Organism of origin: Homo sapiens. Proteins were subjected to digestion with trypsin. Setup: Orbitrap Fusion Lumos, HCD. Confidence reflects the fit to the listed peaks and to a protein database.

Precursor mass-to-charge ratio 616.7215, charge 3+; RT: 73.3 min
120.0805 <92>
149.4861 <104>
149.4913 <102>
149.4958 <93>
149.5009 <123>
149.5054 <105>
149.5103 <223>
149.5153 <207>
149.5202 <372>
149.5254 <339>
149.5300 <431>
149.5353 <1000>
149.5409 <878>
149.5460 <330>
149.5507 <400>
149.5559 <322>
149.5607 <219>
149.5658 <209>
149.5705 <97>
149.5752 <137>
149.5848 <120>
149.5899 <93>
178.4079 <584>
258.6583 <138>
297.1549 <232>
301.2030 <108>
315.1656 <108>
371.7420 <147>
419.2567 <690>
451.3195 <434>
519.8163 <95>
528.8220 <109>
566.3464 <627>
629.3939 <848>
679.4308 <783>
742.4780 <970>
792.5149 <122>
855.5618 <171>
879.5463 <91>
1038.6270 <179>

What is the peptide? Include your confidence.
[+304.2071]-NPLIINSIIDK[+304.2071] (confidence 99%)

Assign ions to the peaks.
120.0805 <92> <?>
149.4861 <104> <?>
149.4913 <102> <?>
149.4958 <93> <?>
149.5009 <123> <?>
149.5054 <105> <?>
149.5103 <223> <?>
149.5153 <207> <?>
149.5202 <372> <?>
149.5254 <339> <?>
149.5300 <431> <?>
149.5353 <1000> <?>
149.5409 <878> <?>
149.5460 <330> <?>
149.5507 <400> <?>
149.5559 <322> <?>
149.5607 <219> <?>
149.5658 <209> <?>
149.5705 <97> <?>
149.5752 <137> <?>
149.5848 <120> <?>
149.5899 <93> <?>
178.4079 <584> <?>
258.6583 <138> <?>
297.1549 <232> <int INS-H2O>
301.2030 <108> <?>
315.1656 <108> <int INS>
371.7420 <147> <?>
419.2567 <690> <b1>
451.3195 <434> <y1>
519.8163 <95> <?>
528.8220 <109> <?>
566.3464 <627> <y2>
629.3939 <848> <b3>
679.4308 <783> <y3>
742.4780 <970> <b4>
792.5149 <122> <y4>
855.5618 <171> <b5>
879.5463 <91> <y5>
1038.6270 <179> <b7-H2O>

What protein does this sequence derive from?
Dimethyladenosine transferase (DIMT1, Q9UNQ2), residues 41 to 51.

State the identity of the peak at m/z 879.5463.
You are looking at y5 at m/z 879.5463, which corresponds to the last 5 residues (SIIDK), charge 1+.

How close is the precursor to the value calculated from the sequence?
The expected m/z is 616.7199, making the error +2.7 ppm.

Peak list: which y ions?
y1, y2, y3, y4 and y5.